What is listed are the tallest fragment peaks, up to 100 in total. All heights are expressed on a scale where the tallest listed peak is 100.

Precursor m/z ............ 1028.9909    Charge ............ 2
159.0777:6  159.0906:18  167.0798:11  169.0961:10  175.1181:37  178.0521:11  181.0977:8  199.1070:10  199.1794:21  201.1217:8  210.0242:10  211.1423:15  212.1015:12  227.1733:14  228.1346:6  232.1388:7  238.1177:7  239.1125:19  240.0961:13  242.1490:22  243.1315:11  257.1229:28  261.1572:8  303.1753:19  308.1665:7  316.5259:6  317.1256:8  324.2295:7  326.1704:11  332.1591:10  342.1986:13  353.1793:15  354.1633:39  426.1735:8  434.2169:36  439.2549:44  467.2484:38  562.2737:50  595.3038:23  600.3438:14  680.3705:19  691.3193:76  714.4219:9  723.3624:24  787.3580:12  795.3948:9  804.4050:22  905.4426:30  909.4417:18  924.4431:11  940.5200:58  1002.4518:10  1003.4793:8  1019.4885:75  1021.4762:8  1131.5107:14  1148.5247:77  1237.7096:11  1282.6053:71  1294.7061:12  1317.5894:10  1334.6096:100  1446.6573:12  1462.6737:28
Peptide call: (pyro)-QELIQQWENTIEQMQR
P(correct): 99%
Modified residues: cyclisation to pyroglutamate on the N-terminus
Chemical formula: C88H137N25O30S
Calculated monoisotopic mass: 2055.9684 Da
Precursor error: -0.6 ppm
Share of listed intensity explained: 66%
Backbone bonds with an ion: 13 of 15
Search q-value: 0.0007
From protein: Coiled-coil domain-containing protein 39 (Ccdc39, Q9D5Y1)
Protein positions: 221-236
Precursor neutral mass: 2055.967 Da
Order not shown by the fragments: Q1-L3
Annotated peaks:
m/z 175.1181: y1
m/z 303.1753: y2
m/z 434.2169: y3
m/z 562.2737: y4
m/z 691.3193: y5
m/z 804.4050: y6
m/z 905.4426: y7
m/z 1019.4885: y8
m/z 1148.5247: y9
m/z 1334.6096: y10
m/z 1462.6737: y11
m/z 354.1633: b3
m/z 467.2484: b4
m/z 595.3038: b5
m/z 723.3624: b6
m/z 909.4417: b7
m/z 1002.4518: y8-NH3
m/z 1131.5107: y9-NH3
m/z 1317.5894: y10-NH3
m/z 787.3580: y12-NH3²⁺
m/z 326.1704: a3
m/z 439.2549: a4
m/z 199.1794: internal-LI-CO
m/z 227.1733: internal-LI
m/z 242.1490: internal-IQ
m/z 243.1315: internal-EL
m/z 257.1229: internal-QQ
m/z 159.0906: imm. W

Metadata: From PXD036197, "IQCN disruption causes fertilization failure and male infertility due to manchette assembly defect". Material from Mus musculus was analysed. The study examines how loss of the IQ-motif protein IQCN causes sperm head defects and fertilization failure. Calmodulin was immunoprecipitated from testes of wild-type and Iqcn knockout mice (two per group) and co-precipitated proteins were quantified label-free by LC-MS to find calmodulin-binding proteins altered by IQCN loss. Sample conditions: strain: C57BL/6J; material: testis; time: 8 weeks of age; extract: calmodulin immunoprecipitation eluate. Protein cleavage by trypsin. Acquisition was done on Q Exactive HF. Processing: isotope clusters collapsed and converted to charge 1; other peaks left as measured.